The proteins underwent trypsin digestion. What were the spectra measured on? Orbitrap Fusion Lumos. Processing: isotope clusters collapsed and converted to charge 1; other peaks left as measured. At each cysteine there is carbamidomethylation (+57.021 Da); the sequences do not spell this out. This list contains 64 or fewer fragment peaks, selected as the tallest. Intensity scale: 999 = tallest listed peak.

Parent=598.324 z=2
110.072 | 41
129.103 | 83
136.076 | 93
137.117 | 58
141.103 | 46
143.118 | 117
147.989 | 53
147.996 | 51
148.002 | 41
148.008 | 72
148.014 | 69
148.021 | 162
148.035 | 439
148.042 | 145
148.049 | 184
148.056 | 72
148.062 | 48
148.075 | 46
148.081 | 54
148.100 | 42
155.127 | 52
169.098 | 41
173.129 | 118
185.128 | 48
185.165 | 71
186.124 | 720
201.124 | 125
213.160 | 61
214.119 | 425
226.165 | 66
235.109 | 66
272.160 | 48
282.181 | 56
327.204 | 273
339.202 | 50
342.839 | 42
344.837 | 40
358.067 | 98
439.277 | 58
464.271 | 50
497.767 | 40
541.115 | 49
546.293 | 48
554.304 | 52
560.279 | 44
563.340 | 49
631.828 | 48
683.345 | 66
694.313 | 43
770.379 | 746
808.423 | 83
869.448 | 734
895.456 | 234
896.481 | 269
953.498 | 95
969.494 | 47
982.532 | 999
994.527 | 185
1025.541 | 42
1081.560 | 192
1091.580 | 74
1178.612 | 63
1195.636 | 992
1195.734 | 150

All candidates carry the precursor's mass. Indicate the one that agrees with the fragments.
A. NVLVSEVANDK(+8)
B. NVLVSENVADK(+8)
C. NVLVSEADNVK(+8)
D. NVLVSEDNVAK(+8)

D. A count of matched b and y ions gives 8 for A, 8 for B, 8 for C and 10 for D.

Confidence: 99%
Peak identities: 137.117 y1-H2O, 155.127 y1, 185.165 VL-CO internal, 186.124 a2, 213.160 VL internal, 214.119 b2, 226.165 y2, 327.204 b3, 439.277 y4, 554.304 y5, 683.345 y6, 770.379 y7, 869.448 y8, 982.532 y9